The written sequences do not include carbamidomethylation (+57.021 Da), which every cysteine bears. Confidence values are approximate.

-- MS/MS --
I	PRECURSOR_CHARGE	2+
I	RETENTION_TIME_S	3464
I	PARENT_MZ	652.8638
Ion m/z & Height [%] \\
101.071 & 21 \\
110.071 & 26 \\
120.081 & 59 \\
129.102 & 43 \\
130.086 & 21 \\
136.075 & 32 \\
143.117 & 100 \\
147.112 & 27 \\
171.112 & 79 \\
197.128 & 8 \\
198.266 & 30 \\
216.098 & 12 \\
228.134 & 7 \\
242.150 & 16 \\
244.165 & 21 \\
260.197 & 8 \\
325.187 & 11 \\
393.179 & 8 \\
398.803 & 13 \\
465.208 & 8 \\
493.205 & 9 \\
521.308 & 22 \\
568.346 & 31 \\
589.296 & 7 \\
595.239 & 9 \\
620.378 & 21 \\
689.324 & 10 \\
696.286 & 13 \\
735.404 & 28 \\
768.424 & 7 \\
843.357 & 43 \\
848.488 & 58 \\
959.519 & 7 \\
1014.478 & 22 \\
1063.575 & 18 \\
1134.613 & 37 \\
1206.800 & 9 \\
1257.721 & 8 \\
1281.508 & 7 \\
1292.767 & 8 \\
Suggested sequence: AVASQLDVNFLK
Chance of being right: 99%
Molecular formula: C59H97N15O18
Share of listed intensity explained: 62%
Cleavages seen: 8 of 11
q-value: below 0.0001
Observed mass: 1303.713 Da
Stretches of unproven order: A1-V2, S4-Q5, N9-F10
Ions assigned: 147.112: y1 | 260.197: y2 | 521.308: y4 | 620.378: y5 | 735.404: y6 | 848.488: y7 | 1063.575: y9 | 1134.613: y10 | 171.112: b2 | 242.150: b3 | 129.102: y1-H2O | 130.086: y1-NH3 | 959.519: y8-NH3 | 143.117: a2 | 216.098: SQ internal | 101.071: imm(Q) | 120.081: imm(F)
Another precursor seems to contribute: ANATHYGLGAGVFTSDMDK, 3+, precursor 652.30. Ions: 393.179: y3 | 595.239: y5 | 696.286: y6 | 843.357: y7

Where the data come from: Taxonomy: Schistosoma mansoni. Conditions of this sample: material: esophageal fragment of adult worm; time: adult, 45 days after mouse infection. Digested with trypsin. These spectra were measured on Q Exactive HF.